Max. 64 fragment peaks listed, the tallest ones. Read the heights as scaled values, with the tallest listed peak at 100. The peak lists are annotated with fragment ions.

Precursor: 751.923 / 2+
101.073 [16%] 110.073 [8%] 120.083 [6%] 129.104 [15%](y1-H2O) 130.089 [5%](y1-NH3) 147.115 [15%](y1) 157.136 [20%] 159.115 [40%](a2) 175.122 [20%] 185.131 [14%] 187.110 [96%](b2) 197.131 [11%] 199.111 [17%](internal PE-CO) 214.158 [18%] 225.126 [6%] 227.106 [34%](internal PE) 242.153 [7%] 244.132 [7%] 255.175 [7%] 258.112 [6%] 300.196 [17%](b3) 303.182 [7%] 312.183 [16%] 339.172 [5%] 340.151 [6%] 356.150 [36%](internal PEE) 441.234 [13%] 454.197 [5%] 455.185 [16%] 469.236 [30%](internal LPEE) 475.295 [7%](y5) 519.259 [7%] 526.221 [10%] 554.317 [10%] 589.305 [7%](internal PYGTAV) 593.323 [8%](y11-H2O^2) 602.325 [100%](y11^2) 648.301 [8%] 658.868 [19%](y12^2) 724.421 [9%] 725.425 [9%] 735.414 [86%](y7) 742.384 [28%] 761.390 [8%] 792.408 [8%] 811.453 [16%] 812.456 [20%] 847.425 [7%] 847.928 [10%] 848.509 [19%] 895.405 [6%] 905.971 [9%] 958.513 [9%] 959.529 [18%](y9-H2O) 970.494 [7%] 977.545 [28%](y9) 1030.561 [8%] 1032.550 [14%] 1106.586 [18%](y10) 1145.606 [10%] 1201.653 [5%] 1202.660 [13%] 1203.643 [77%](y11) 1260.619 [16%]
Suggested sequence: SVLPEELPYGTAVK
Estimated probability: 0.99
Could also be: nothing close
PTMs: none
Chemical formula: C69H111N15O22
Calculated monoisotopic mass: 1501.8028 Da
Explained intensity: 58%
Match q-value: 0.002
Species: Brochothrix thermosphacta
Measured neutral mass: 1501.831 Da
Probably mixed in: LAQEVQGNEHISALIESEQR [z=3] - y1 175.122, b2 185.131, y2 303.182, y4 519.259, y5 648.301, y6 761.390, y9 1032.550

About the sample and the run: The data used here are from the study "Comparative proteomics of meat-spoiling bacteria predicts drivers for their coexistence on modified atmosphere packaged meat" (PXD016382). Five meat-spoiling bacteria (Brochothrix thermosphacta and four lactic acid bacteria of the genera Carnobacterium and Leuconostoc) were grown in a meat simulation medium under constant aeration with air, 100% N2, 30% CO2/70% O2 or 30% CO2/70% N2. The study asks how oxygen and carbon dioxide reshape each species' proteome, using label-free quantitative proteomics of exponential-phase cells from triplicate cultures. Conditions of this sample: material: bacterial cells; medium: meat simulation medium; time: exponential growth phase. Proteolysis was carried out with trypsin. Spectra were recorded on Q Exactive HF-X using HCD fragmentation.